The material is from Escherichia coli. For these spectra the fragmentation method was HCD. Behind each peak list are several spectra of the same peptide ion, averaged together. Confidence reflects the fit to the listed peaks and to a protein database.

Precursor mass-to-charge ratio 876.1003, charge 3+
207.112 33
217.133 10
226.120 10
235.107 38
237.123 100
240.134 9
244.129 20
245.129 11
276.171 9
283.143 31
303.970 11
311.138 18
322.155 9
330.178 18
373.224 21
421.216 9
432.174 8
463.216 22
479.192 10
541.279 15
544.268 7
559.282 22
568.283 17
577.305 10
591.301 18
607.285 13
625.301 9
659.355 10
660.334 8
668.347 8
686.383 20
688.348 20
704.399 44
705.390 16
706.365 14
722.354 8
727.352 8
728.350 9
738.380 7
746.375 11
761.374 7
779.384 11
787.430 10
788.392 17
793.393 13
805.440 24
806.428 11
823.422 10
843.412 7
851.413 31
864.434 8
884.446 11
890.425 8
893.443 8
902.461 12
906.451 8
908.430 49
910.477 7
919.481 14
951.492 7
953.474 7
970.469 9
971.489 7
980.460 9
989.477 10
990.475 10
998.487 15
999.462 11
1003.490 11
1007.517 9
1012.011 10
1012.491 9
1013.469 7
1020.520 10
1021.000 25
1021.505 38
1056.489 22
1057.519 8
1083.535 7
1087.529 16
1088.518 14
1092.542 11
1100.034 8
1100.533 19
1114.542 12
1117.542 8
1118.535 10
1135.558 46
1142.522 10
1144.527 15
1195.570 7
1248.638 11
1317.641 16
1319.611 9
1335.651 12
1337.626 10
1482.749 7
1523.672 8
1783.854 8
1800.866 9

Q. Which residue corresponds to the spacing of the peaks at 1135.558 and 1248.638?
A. The step is 113.080; leucine or isoleucine (L/I) has residue mass 113.084 and matches it.

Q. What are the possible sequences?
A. FSIDKLTNTDLSFGPFKEWYFA
Estimated probability: 0.99

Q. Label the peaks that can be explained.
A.
207.112: a2
217.133: internal PF-CO
235.107: b2
237.123: y2
244.129: internal DK
245.129: internal PF
276.171: internal FK
283.143: internal YF-CO
311.138: internal YF
330.178: b3-H2O
373.224: internal PFK
432.174: internal TNTD
463.216: b4
479.192: internal EWY
544.268: y8++
559.282: b10-H2O++
568.283: b10++
591.301: b5
607.285: internal KEWY
659.355: b12-H2O++
668.347: b12++
686.383: b6-H2O
688.348: internal PFKEW
704.399: b6
705.390: b6 M+1
746.375: y12++
761.374: b14-H2O++
787.430: b7-H2O
788.392: b7-NH3
805.440: b7
843.412: y6
851.413: internal PFKEWY
902.461: b8-NH3
919.481: b8
953.474: y16-NH3++
990.475: y7
1003.490: b9-NH3
1012.011: b18-H2O++
1012.491: b18-NH3++
1020.520: b9
1021.000: b18++
1021.505: b18++ M+1
1087.529: y8
1088.518: y8 M+1
1117.542: b10-H2O
1118.535: b10-NH3
1135.558: b10
1144.527: y9
1195.570: b20++
1248.638: b11
1317.641: b12-H2O
1335.651: b12
1482.749: b13
1783.854: b16

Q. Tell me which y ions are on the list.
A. y2, y6, y7, y8, y9 and y12.

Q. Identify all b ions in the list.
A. b2, b4, b5, b6, b7, b8, b9, b10, b11, b12, b13, b16, b18 and b20.

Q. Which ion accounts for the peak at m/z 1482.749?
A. The peak at m/z 1482.749 belongs to b13, i.e. the first 13 residues (FSIDKLTNTDLSF), charge 1+.

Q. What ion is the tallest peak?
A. That peak, m/z 237.123, is y2: the last 2 residues (FA), charge 1+.